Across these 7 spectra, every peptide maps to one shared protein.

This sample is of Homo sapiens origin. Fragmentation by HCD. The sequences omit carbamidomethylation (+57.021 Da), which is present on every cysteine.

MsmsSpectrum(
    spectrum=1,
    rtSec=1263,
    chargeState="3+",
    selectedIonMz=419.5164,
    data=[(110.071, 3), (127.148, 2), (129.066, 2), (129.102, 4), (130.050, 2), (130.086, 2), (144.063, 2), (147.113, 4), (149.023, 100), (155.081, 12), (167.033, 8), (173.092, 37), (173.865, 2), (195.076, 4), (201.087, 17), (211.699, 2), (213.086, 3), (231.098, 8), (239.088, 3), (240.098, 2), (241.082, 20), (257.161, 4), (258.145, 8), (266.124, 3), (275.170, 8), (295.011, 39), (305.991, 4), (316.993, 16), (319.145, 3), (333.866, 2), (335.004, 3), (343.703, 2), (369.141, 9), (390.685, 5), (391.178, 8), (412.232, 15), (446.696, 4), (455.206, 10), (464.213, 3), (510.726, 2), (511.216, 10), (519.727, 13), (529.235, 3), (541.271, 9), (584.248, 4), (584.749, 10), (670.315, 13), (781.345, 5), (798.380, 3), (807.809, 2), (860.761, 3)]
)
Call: AEEEQEEHQK
Confidence in the match: 99%
Ions assigned:
mz,ion
173.092,a2
201.087,b2
412.232,y3
519.727,y8-H2O++
670.315,y5
584.749,y9-NH3++
455.206,y7-H2O++
541.271,y4
275.170,y2
391.178,y6-NH3++
258.145,y2-NH3
390.685,y6-H2O++
781.345,y6-NH3
584.248,y9-H2O++
147.113,y1
129.102,y1-H2O
257.161,y2-H2O
110.071,imm(H)
798.380,y6
464.213,y7++
130.086,y1-NH3

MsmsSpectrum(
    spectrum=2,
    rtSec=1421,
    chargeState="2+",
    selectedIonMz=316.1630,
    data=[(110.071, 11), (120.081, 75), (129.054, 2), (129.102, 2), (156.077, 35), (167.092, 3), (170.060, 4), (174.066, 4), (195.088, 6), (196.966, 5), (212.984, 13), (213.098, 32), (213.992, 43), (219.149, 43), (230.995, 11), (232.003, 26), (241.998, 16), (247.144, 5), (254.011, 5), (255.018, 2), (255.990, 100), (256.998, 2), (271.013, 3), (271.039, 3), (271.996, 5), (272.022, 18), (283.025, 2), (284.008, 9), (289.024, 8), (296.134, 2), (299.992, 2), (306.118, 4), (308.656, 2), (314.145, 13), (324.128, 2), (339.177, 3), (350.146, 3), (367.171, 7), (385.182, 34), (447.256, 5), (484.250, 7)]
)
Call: FVATGH
Confidence in the match: 99%
Ions assigned:
mz,ion
120.081,imm(F)
219.149,a2
156.077,y1
385.182,y4
213.098,y2
314.145,y3
110.071,imm(H)
484.250,y5
367.171,y4-H2O
195.088,y2-H2O
247.144,b2
296.134,y3-H2O

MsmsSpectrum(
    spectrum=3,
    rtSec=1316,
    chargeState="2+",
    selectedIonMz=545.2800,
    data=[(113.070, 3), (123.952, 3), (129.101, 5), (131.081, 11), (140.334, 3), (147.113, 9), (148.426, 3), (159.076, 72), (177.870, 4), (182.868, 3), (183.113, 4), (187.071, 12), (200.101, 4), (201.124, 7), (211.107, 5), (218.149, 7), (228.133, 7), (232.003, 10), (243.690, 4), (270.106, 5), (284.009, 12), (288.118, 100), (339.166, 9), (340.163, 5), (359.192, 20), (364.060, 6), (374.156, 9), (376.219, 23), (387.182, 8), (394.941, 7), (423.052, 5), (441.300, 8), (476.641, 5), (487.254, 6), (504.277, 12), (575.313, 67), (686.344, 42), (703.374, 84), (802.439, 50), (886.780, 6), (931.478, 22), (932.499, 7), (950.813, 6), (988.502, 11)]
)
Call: TGEVQAQSAAK
Confidence in the match: 99%
Ions assigned:
mz,ion
288.118,b3
703.374,y7
159.076,b2
575.313,y6
802.439,y8
686.344,y7-NH3
376.219,y4
931.478,y9
359.192,y4-NH3
504.277,y5
187.071,int. GE
131.081,a2
988.502,y10
147.113,y1
387.182,b4
218.149,y2
228.133,int. VQ
201.124,y2-NH3
487.254,y5-NH3
270.106,b3-H2O
129.101,y1-H2O
200.101,int. QA

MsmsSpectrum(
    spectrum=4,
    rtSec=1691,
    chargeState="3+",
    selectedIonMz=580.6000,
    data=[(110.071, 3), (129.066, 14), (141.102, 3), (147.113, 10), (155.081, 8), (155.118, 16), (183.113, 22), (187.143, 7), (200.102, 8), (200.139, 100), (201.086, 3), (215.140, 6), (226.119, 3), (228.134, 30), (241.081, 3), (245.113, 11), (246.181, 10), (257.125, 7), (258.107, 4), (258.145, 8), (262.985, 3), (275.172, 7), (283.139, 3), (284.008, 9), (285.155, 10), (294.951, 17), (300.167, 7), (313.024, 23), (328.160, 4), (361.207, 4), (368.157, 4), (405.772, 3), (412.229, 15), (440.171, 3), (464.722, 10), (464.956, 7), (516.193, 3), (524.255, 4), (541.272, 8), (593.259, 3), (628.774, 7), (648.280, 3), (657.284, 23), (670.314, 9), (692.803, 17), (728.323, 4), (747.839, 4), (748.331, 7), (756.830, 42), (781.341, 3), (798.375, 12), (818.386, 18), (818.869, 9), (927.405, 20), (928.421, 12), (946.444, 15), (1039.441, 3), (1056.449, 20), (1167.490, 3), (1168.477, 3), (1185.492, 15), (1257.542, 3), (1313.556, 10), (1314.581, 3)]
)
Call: NLGAAGAEEEQEEHQK
Confidence in the match: 99%
Ions assigned:
mz,ion
200.139,a2
756.830,y14++
228.134,b2
657.284,y11++
927.405,y7
1056.449,y8
692.803,y12++
412.229,y3
1185.492,y9
129.066,int. GA
798.375,y6
285.155,b3
1313.556,y11
147.113,y1
670.314,y5
200.102,int. GAA
541.272,y4
258.145,y2-NH3
257.125,int. GAAG
628.774,y10++
275.172,y2
728.323,y13++
258.107,int. EQ
648.280,y11-H2O++
1039.441,y8-NH3
781.341,y6-NH3
110.071,imm(H)
516.193,int. EEEQ
201.086,int. AE
1167.490,y9-H2O
1168.477,y9-NH3
593.259,y9++

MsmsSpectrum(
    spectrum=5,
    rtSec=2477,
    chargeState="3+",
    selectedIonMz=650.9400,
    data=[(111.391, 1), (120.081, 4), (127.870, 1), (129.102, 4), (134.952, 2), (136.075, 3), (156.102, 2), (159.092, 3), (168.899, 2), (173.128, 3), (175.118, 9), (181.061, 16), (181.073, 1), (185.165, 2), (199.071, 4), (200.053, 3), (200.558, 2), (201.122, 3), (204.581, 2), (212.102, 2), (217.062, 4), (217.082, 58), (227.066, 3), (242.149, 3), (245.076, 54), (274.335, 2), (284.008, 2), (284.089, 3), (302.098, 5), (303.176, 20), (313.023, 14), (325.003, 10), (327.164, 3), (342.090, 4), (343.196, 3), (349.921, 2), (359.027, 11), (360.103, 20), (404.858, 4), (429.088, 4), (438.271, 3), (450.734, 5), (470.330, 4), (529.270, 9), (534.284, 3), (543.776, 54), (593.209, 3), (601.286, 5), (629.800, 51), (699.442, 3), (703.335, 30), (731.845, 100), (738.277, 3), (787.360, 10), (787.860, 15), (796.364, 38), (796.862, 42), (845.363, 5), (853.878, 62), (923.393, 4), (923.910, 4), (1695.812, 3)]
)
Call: DEDEGFGDWSQRPEQR
Confidence in the match: 90%
Ions assigned:
mz,ion
731.845,y12++
853.878,y14++
217.082,a2
543.776,y8++
245.076,b2
629.800,y10++
796.862,y13++ isotope
796.364,y13++
703.335,y11++
303.176,y2
360.103,b3
787.860,y13-NH3++
787.360,y13-H2O++
529.270,y4
175.118,y1
601.286,y9++
450.734,y7++
845.363,y14-NH3++
302.098,int. DEG
342.090,b3-H2O
120.081,imm(F)
284.089,int. DEG-H2O
159.092,imm(W)
343.196,y5++
227.066,b2-H2O

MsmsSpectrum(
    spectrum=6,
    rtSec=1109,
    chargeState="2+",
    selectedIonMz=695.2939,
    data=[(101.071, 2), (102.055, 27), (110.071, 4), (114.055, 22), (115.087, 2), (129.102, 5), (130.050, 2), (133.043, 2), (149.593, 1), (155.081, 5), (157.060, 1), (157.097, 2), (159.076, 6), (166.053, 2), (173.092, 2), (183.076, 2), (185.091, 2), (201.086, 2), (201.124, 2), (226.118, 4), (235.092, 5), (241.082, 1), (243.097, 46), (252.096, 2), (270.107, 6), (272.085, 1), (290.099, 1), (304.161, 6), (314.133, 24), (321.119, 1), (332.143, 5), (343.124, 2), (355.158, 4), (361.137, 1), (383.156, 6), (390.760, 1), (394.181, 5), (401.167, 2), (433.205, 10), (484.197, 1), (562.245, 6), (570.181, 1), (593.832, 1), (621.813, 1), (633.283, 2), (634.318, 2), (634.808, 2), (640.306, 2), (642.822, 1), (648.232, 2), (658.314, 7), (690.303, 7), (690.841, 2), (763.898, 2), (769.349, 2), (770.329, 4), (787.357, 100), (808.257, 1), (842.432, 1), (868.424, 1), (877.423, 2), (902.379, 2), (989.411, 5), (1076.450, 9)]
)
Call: (+42.01)-AEASSDPGAEERE
Confidence in the match: 99%
Ions assigned:
mz,ion
787.357,y7
243.097,b2
102.055,imm(E)
314.133,b3
114.055,b1
433.205,y3
1076.450,y10
690.303,y6
383.156,b4-H2O
270.107,int. DPG
304.161,y2
159.076,int. AS
562.245,y4
989.411,y9
155.081,int. PG
394.181,y7++
770.329,y7-NH3
355.158,int. PGAE
226.118,int. PGA
130.050,y1-H2O
201.086,int. EA
633.283,y5
640.306,int. PGAEER
401.167,b4
769.349,y7-H2O
173.092,int. EA-CO
902.379,y8
183.076,int. EA-H2O
272.085,int. SSD-H2O
290.099,int. SSD
361.137,int. ASSD

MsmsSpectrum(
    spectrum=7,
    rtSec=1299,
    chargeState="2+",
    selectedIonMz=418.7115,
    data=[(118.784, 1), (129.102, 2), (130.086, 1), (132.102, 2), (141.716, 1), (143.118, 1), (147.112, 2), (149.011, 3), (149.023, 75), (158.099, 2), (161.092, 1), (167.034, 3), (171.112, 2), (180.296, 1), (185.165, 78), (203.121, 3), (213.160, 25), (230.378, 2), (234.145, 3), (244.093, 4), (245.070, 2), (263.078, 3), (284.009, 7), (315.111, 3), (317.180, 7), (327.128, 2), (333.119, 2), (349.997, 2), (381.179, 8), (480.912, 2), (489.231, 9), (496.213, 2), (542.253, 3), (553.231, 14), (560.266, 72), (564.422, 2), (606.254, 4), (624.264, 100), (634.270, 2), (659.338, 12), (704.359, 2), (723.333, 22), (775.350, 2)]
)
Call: IVAGDM(+15.99)SK
Confidence in the match: 99%
Ions assigned:
mz,ion
624.264,y6
185.165,a2
560.266,y6-CH4SO
213.160,b2
723.333,y7
553.231,y5
659.338,y7-CH4SO
489.231,y5-CH4SO
381.179,y3
317.180,y3-CH4SO
606.254,y6-H2O
244.093,int. AGD
234.145,y2
147.112,y1
129.102,y1-H2O
171.112,int. VA
130.086,y1-NH3
143.118,int. VA-CO

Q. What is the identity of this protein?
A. Lymphocyte-specific protein 1 (LSP1, P33241).

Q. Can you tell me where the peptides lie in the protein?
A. AEASSDPGAEERE (2-14), DEDEGFGDWSQRPEQR (76-91), NLGAAGAEEEQEEHQK (154-169), AEEEQEEHQK (160-169), TGEVQAQSAAK (269-279), IVAGDMSK (286-293), FVATGH (320-325).

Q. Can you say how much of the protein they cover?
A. Coverage: 70 of 339 residues, 21%.